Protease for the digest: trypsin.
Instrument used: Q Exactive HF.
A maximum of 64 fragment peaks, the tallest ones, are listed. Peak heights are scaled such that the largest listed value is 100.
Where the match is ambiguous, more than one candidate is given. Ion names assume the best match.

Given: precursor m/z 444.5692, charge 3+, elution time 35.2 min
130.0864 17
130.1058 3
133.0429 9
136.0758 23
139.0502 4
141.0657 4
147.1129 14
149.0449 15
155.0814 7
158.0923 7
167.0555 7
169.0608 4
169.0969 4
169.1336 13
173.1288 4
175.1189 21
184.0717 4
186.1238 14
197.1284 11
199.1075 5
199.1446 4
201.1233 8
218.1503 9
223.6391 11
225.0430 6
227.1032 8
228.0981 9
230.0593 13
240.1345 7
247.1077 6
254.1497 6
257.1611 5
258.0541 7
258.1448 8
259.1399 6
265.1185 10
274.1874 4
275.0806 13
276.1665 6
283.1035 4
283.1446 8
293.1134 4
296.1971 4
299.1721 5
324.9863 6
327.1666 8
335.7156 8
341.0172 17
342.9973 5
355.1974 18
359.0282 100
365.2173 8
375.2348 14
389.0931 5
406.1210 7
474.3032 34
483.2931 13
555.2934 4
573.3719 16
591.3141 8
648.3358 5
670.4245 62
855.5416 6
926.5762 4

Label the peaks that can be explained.
| m/z | ion |
|---|---|
| 175.1189 | y1 +R |
| 276.1665 | y2 +T |
| 375.2348 | y3 +V |
| 474.3032 | y4 +V |
| 573.3719 | y5 +V |
| 670.4245 | y6 +P |
| 335.7156 | y6++ |
| 855.5416 | y8 +GK |
| 926.5762 | y9 +A |
| 275.0806 | b2 +C(+57.02)N |
| 406.1210 | b3 +M |
| 158.0923 | y1-NH3 |
| 259.1399 | y2-NH3 |
| 258.0541 | b2-NH3 |
| 389.0931 | b3-NH3 |
| 133.0429 | a1 |
| 257.1611 | internal AGK |
| 296.1971 | internal PVV |

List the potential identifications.
1. C(+57.02)NMAGKPVVVTR: 99%